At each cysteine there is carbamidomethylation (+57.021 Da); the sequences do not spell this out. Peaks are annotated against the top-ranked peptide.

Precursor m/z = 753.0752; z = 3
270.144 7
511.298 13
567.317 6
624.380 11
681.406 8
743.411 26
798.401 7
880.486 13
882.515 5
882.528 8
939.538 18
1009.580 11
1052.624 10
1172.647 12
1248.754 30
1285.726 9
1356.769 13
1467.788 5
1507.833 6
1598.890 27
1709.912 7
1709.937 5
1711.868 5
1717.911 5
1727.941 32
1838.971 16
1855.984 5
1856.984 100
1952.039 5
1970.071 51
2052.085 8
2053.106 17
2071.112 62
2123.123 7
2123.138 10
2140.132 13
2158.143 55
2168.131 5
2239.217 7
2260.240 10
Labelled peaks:
y4+ 511.298
y5+ 624.380
y6+ 681.406
y9+ 1009.580
y10+ 1172.647
y11+ 1285.726
y12+ 1356.769
y13++ 743.411
y14+ 1598.890
y15+ 1727.941
y16+ 1856.984
y17+ 1970.071
y18+ 2071.112
y19+ 2158.143
y13-H2O+ 1467.788
y15-H2O+ 1709.912
y16-H2O+ 1838.971
y17-H2O+ 1952.039
y18-H2O+ 2053.106
y19-H2O+ 2140.132
b3-H2O+ 270.144
Candidates:
1. VSTIEELEALYKEAGIHNIK (99%)
Modified residues: none | Formula: C101H165N25O33 | Mass error: +1.6 ppm | Bonds covered: 14 of 19 | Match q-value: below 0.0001 | Stretches of unproven order: K12-A14, H17-K20

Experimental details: Sample organism: Chryseobacterium nematophagum. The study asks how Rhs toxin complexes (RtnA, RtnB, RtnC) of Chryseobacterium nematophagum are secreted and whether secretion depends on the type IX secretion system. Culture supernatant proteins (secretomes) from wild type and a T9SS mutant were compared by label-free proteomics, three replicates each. The sample: material: culture supernatant (secreted proteins); time: overnight culture; extract: TCA precipitation. Digest: trypsin. Spectrometer: timsTOF HT.